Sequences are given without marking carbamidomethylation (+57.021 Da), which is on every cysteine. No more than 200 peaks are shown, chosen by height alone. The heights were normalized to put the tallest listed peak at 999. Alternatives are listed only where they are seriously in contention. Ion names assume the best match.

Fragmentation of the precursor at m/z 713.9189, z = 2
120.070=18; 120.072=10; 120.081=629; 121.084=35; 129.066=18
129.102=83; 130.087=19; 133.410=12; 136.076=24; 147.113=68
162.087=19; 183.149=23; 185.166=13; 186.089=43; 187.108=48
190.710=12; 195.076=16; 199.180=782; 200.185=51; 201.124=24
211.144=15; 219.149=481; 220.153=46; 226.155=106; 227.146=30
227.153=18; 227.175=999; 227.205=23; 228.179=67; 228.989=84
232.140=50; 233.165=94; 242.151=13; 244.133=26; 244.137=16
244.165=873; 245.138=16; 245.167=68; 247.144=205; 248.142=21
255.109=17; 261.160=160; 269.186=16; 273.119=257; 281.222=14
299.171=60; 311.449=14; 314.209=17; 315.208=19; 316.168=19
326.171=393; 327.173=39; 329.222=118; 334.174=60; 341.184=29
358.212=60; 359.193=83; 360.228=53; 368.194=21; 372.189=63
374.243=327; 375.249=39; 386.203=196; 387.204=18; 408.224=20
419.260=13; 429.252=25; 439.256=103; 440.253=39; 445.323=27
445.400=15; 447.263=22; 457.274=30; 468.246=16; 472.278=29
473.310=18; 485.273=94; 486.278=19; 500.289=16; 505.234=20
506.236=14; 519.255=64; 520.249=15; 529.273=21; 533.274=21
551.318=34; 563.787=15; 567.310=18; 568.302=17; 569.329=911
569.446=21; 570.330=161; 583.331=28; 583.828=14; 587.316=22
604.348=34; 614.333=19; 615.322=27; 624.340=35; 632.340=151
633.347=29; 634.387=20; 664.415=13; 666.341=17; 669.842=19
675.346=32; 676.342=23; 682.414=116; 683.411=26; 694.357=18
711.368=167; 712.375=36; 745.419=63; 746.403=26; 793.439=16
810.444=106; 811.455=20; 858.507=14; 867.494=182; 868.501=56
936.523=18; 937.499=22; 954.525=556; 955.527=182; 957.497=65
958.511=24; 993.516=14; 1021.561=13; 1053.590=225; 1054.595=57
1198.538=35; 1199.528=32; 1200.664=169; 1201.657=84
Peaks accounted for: 120.081 -> immonium F; 121.084 -> immonium F M+1; 129.102 -> y1-H2O; 130.087 -> y1-NH3; 147.113 -> y1; 183.149 -> int IP-CO; 187.108 -> int VS; 199.180 -> a2; 200.185 -> a2 M+1; 211.144 -> int IP; 219.149 -> int FV-CO; 220.153 -> int FV-CO M+1; 226.155 -> y2-H2O; 227.175 -> b2; 228.179 -> b2 M+1; 233.165 -> int LF-CO; 242.151 -> int QI; 244.165 -> y2; 245.167 -> y2 M+1; 247.144 -> int FV; 261.160 -> int LF; 299.171 -> int GQI; 316.168 -> int FVS-H2O; 326.171 -> int PLD; 327.173 -> int PLD M+1; 334.174 -> int FVS; 341.184 -> y3-H2O; 359.193 -> y3; 360.228 -> int LFV; 372.189 -> int VSGQ; 374.243 -> b3; 375.249 -> b3 M+1; 439.256 -> int IPLD; 447.263 -> int LFVS; 472.278 -> y4; 473.310 -> b4; 551.318 -> y5-H2O; 569.329 -> y5; 570.330 -> y5 M+1; 682.414 -> y6; 683.411 -> y6 M+1; 745.419 -> b7; 793.439 -> y7-NH3; 858.507 -> b8; 867.494 -> y8; 868.501 -> y8 M+1; 936.523 -> y9-H2O; 937.499 -> y9-NH3; 954.525 -> y9; 955.527 -> y9 M+1; 1053.590 -> y10; 1054.595 -> y10 M+1; 1200.664 -> y11
Proposed sequence: ILFVSGQIPLDPK
Match confidence: very high, 99%
Precursor mass error: +0.1 ppm | Bonds covered: 10 of 12 | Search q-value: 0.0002 | Order not fixed by the main ion series: G6-Q7
Apparently also in the isolation window: AGGSINDTQLIYGIIVDKEVVHPGMPK/4 at m/z 713.63, with 129.066 -> b2; 186.089 -> b3; 273.119 -> b4; 386.203 -> b5; 666.341 -> y6; 993.516 -> y9

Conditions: Sample details: organism: Metallosphaera javensis; material: whole cells; treatment: none (host monoculture). The proteins underwent trypsin digestion. Instrument: Orbitrap Exploris 480; fragmentation: HCD.